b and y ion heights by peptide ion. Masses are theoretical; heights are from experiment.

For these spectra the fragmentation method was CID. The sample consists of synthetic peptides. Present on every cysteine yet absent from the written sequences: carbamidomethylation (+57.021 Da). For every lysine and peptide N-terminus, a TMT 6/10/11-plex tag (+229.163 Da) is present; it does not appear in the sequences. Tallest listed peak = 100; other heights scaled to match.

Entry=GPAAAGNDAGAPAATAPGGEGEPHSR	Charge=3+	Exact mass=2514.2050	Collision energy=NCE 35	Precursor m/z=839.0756
#Product m/z	height (%)	label
341.667	6	y6++
384.244	1	b2
455.282	4	b3
496.263	18	y4
511.736	23	y10++
526.319	11	b4
547.255	6	y11++
597.356	10	b5
633.297	2	y13++
654.377	3	b6
682.327	7	y6
717.342	43	y15++
752.861	3	y16++
768.420	3	b7
781.371	3	y17++
811.369	2	y7
816.890	6	y18++
868.391	4	y8
883.447	9	b8
925.412	5	y9
954.484	7	b9
1011.506	7	b10
1022.465	96	y10
1082.543	100	b11
1093.502	15	y11
1127.538	4	b24++
1171.054	1	b25++
1194.550	15	y12
1250.633	4	b13
1265.587	5	y13
1321.670	3	b14
1336.624	2	y14
1422.718	3	b15
1433.677	19	y15
1493.755	11	b16

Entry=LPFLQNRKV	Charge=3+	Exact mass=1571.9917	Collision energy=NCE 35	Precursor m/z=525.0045
#Product m/z	height (%)	label
316.226	3	y3++
343.254	22	b1
437.277	2	y5++
440.307	1	b2
475.344	11	y2
493.819	3	y6++
549.835	5	b7++
567.353	3	y7++
587.375	19	b3
615.880	100	y8++
700.460	17	b4
728.464	7	b8++
828.518	3	b5

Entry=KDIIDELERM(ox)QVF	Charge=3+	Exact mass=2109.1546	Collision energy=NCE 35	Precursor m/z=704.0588
#Product m/z	height (%)	label
351.731	71	b2++
408.273	21	b3++
464.815	14	b4++
522.329	100	b5++
586.850	21	b6++
587.428	14	b1
591.777	29	y9++
643.392	21	b7++
648.319	21	y10++
923.511	14	b11++
938.476	7	y7
973.045	14	b12++
1067.519	14	y8

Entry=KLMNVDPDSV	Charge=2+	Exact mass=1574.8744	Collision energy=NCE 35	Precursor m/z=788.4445
#Product m/z	height (%)	label
417.198	3	y4
522.836	4	b5++
532.225	2	y5
580.349	100	b6++
587.428	1	b1
628.875	1	b7++
686.389	32	b8++
729.905	7	b9++
831.553	1	b3
945.596	1	b4
1044.664	2	b5
1159.691	10	b6

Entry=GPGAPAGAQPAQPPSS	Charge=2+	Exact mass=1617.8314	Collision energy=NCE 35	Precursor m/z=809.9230
#Product m/z	height (%)	label
290.135	4	y3
387.187	69	y4
512.303	4	b4
515.246	2	y5
680.393	1	b6
683.336	22	y7
737.414	1	b7
936.510	26	b9
939.453	1	y10
1104.600	5	b11
1107.543	4	y12
1232.658	100	b12

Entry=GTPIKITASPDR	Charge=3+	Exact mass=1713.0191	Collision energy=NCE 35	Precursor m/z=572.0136
#Product m/z	height (%)	label
175.119	7	y1
387.199	2	y3
388.239	7	b2
474.231	3	y4
478.321	16	b5++
485.292	1	b3
534.863	11	b6++
545.268	3	y5
558.832	4	y8++
585.387	6	b7++
598.376	2	b4
620.905	16	b8++
646.315	6	y6
663.901	27	y10++
712.948	1	b10++
759.400	3	y7
770.461	100	b11++